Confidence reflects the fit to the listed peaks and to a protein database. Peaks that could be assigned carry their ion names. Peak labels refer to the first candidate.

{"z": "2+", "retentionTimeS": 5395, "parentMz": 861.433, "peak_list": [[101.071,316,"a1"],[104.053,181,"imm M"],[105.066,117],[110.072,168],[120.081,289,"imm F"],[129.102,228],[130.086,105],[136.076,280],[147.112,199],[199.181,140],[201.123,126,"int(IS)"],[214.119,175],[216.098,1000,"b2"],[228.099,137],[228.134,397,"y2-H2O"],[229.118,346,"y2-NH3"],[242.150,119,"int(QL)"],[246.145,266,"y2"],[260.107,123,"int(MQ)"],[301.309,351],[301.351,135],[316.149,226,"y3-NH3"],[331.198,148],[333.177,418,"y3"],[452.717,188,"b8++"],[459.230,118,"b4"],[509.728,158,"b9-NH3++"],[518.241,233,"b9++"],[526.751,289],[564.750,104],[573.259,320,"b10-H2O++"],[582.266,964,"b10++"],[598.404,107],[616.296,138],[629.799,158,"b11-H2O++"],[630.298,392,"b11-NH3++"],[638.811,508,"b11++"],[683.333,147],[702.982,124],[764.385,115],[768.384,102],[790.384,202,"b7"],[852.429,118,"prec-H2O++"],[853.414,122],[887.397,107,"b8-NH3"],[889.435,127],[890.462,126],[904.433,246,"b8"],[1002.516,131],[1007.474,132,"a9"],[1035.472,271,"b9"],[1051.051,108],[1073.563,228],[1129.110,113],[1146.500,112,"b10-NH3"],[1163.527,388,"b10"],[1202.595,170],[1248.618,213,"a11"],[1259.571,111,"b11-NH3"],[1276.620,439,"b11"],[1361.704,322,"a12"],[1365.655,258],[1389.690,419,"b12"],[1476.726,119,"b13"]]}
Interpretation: QSRSPSFNMQLISQV
Assignment confidence: 99%
Mods: none; Chemical formula: C73H120N22O24S; Theoretical neutral mass: 1720.8567 Da; Intensity explained: 68%; Protein's organism: Mus musculus; Precursor neutral mass: 1720.851 Da; Residues whose order the peaks leave open: Q1-S2, R3-S4, P5-F7, Q14-V15

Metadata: Sample origin: Mus musculus. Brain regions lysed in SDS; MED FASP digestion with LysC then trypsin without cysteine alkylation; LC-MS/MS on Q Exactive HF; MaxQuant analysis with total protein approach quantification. The sample: strain: C57BL/10J; extract: SDS lysate, MED FASP LysC and trypsin digest. The peptides result from digestion with trypsin. Instrument: Q Exactive HF, HCD.